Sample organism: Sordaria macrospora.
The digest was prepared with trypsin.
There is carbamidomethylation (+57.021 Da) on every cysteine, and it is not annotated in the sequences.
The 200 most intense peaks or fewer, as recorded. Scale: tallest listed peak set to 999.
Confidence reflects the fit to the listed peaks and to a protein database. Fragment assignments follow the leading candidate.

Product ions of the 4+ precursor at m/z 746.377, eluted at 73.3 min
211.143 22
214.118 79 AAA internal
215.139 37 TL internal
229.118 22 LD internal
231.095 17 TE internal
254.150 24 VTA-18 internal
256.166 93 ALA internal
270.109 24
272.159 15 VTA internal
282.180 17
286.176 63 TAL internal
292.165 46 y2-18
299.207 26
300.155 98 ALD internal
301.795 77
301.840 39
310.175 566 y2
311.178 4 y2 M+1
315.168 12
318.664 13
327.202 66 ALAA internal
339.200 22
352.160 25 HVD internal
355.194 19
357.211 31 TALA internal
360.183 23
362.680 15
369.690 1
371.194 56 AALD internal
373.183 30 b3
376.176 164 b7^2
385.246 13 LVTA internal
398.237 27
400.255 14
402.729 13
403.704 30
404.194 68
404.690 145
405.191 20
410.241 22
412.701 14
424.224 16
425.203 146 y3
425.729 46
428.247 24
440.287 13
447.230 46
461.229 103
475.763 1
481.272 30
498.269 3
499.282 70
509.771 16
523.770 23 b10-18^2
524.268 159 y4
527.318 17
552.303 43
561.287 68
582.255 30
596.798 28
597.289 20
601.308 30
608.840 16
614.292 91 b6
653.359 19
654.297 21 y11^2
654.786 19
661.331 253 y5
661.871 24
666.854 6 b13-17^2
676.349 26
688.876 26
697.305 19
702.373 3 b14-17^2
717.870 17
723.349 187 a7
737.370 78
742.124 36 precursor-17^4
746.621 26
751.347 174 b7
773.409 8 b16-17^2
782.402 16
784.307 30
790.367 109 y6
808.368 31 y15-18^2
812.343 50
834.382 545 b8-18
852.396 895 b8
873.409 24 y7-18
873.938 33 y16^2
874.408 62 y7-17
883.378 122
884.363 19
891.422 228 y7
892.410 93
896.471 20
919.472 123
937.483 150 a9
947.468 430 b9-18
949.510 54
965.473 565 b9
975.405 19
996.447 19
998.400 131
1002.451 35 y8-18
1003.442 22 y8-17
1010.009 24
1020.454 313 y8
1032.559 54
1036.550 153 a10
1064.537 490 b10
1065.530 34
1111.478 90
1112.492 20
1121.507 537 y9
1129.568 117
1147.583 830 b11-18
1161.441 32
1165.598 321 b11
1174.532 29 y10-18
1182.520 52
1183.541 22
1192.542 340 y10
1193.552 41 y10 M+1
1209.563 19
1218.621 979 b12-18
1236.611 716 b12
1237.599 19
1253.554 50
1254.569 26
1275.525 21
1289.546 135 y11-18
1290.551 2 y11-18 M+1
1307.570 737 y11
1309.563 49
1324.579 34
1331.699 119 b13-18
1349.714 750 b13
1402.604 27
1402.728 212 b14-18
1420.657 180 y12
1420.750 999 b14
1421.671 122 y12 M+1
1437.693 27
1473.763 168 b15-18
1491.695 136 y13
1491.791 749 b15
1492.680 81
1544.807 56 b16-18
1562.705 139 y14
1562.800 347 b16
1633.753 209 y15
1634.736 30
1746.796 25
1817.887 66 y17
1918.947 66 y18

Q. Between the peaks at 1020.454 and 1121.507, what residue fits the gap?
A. The spacing of 101.053 matches threonine (T), whose residue mass is 101.048.

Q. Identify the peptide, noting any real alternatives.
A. DTRPSGHTLVTALAAALDATETEHVDYK - 0.99